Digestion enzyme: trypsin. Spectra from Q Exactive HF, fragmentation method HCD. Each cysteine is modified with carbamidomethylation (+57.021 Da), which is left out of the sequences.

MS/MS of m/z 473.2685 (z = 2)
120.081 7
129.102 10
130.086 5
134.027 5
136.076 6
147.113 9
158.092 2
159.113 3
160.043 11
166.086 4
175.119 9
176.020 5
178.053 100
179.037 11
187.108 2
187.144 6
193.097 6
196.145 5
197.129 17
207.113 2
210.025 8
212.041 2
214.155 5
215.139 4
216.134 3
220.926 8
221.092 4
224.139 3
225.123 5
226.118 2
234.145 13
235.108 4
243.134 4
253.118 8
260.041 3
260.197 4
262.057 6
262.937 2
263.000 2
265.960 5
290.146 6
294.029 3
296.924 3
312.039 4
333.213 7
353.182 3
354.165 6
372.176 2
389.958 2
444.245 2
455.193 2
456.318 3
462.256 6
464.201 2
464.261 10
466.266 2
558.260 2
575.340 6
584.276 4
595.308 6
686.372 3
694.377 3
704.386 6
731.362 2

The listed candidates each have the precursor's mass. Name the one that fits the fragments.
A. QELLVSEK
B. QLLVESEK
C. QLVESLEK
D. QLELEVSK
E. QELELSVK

QLELEVSK, candidate D.

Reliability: very strong, 99%
Interpreted peaks:
y1-H2O 129.102
y1-NH3 130.086
y1 147.113
a2 214.155
y2-H2O 216.134
b2-H2O 224.139
b2-NH3 225.123
y2 234.145
y3 333.213
b3-H2O 353.182
b3-NH3 354.165
internal-ELE 372.176
y4-H2O 444.245
y4 462.256
parent-H2O^2 464.261
b4-H2O 466.266
y5 575.340
b5-H2O 595.308
y6-H2O 686.372
b6-H2O 694.377
y6 704.386